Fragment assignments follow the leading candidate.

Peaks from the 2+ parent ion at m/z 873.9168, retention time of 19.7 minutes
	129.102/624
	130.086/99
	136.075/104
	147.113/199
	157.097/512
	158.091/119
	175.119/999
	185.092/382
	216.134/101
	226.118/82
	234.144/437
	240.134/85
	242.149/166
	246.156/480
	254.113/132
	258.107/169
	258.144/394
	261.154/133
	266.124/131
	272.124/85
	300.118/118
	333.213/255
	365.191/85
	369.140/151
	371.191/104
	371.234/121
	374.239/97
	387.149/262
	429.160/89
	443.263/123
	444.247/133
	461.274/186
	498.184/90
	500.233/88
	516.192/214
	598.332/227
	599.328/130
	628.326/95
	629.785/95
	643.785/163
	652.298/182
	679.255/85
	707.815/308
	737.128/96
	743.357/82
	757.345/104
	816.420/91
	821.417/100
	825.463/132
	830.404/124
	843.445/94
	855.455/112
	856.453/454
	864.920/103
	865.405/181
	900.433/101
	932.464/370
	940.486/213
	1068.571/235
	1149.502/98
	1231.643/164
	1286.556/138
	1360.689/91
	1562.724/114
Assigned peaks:
- y1-H2O, 129.102
- y1-NH3, 130.086
- imm. Y, 136.075
- y1, 147.113
- a2, 157.097
- b2, 185.092
- y2-H2O, 216.134
- y2, 234.144
- b3-H2O, 254.113
- internal HQ, 266.124
- b3, 272.124
- internal PSD, 300.118
- y3, 333.213
- internal NLH, 365.191
- b4-H2O, 369.140
- b4, 387.149
- internal PSDE, 429.160
- y4-H2O, 443.263
- y4-NH3, 444.247
- y4, 461.274
- b5-H2O, 498.184
- b5, 516.192
- y5, 598.332
- b11²⁺, 643.785
- b6, 679.255
- b12²⁺, 707.815
- b13²⁺, 757.345
- y7, 825.463
- y14²⁺, 830.404
- parent-H2O²⁺, 864.920
- parent-NH3²⁺, 865.405
- y8, 940.486
- y9, 1068.571
- b10, 1149.502
- y10, 1231.643
- b11, 1286.556
- y11, 1360.689
- y13, 1562.724
Putative peptide: SPSDEYKDNLHQVSK
How sure: very high, 99%
Modified residues: none | Molecular formula: C74H115N21O28 | Calculated mass: 1745.8220 Da | Share of listed intensity explained: 58% | Cleavages seen: 13 of 14 | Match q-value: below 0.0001 | Protein: mRNA turnover protein 4 homolog (MRTO4, Q9UKD2) | Protein's organism: Homo sapiens | Order not fixed by the main ion series: N9-L10

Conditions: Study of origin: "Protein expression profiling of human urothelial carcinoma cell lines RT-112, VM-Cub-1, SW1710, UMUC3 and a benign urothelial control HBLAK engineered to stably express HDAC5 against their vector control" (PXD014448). Material from Homo sapiens was analysed. Recorded for this sample: strain: VM-CUB-1; material: cultured cells; genotype: HDAC5 overexpression (lentiviral); health: urothelial carcinoma; medium: DMEM GlutaMAX with 10% fetal calf serum. Protein cleavage by trypsin. The instrument in this experiment was Q Exactive; ions were fragmented by HCD.